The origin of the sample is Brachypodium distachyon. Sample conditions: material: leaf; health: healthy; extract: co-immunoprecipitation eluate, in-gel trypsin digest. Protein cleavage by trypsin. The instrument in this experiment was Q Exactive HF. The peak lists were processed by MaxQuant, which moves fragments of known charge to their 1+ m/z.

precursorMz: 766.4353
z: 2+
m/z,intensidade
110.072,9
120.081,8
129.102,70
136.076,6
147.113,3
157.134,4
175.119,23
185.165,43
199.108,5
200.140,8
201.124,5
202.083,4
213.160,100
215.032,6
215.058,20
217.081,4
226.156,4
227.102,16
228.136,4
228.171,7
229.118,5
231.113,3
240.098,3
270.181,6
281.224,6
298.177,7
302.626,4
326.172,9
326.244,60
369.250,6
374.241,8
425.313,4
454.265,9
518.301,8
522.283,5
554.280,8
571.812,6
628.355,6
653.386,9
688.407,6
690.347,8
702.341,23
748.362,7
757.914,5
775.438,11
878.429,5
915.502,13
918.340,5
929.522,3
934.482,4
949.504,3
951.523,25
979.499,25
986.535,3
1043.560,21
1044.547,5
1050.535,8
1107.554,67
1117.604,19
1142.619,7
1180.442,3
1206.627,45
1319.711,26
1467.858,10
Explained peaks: 175.119 y1+ | 185.165 a2+ | 201.124 internal IS | 213.160 b2+ | 228.136 internal VGA | 270.181 internal IVG | 326.244 b3+ | 425.313 b4+ | 518.301 y5+ | 522.283 y12-CH4SO++ | 554.280 y12++ | 688.407 y7+ | 757.914 p-NH3++ | 775.438 y8+ | 915.502 y10-CH4SO+ | 979.499 y10+ | 986.535 y11-CH4SO+ | 1043.560 y12-CH4SO+ | 1050.535 y11+ | 1107.554 y12+ | 1206.627 y13+ | 1319.711 y14+
Candidate peptides:
1) VIIVGAGM(+15.99)SGISAGKR | near certain
Modifications: oxidation on M8
Chemical formula: C65H118N20O20S
Precursor error: +0.6 ppm
Bond coverage: 9 of 15
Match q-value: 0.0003
Observed mass: 1530.856 Da